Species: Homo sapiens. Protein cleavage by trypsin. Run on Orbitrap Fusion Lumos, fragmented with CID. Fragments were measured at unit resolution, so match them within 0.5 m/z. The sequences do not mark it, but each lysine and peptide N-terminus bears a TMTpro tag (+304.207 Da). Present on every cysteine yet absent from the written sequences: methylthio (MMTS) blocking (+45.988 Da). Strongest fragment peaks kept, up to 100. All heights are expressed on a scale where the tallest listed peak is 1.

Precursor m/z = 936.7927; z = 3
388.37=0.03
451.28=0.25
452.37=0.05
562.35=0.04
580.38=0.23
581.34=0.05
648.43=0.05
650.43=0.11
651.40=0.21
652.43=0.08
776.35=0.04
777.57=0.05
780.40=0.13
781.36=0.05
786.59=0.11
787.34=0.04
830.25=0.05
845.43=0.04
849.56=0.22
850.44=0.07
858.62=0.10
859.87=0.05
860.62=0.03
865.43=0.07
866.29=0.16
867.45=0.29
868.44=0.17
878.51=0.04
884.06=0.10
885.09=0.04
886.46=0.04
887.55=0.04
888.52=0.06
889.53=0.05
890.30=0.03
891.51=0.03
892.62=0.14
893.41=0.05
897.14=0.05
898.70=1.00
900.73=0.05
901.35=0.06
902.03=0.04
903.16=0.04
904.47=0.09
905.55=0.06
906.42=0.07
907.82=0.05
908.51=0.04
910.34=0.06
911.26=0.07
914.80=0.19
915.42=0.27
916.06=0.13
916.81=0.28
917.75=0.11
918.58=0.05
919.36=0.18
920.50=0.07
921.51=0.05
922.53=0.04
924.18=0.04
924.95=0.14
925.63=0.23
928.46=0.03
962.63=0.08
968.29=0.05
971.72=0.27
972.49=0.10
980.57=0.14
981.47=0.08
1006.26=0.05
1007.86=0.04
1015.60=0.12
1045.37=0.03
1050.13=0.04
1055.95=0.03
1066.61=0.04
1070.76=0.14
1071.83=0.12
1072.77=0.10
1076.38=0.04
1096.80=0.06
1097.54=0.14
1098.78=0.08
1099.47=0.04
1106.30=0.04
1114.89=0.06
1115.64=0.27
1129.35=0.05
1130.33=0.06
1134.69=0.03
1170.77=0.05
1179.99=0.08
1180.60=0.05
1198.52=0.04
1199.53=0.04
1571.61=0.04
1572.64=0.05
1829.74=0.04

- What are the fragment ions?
  451.28 y(1)+ +K, 580.38 y(2)+ +E, 651.40 y(3)+ +A, 780.40 y(4)+ +E, 980.57 y(6)+ +LS, 1097.54 b(7)+, 1198.52 b(8)+ +T, 1571.61 b(11)+ +DEE, 786.59 b(11)++, 858.62 b(13)++ +SG, 914.80 b(14)++ +I, 562.35 y(2)-H2O+, 1180.60 b(8)-H2O+, 1070.76 b(17)-H2O++, 867.45 y(5)+ or b(5)+, 971.72 y(15)++ or b(15)++, 452.37 y(1)+ isotope, 581.34 y(2)+ isotope, 652.43 y(3)+ isotope, 781.36 y(4)+ isotope, 981.47 y(6)+ isotope, 1199.53 b(8)+ isotope, 1572.64 b(11)+ isotope

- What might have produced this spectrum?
  * QSSEMTETDEESGILSEAEK - 99%

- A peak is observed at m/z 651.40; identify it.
  Ion: y(3)+. m/z: 651.40. Corresponds to the last 3 residues (AEK), charge 1+.

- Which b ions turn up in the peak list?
  b7, b8, b11, b13 and b14.

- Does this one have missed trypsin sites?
  Zero missed sites.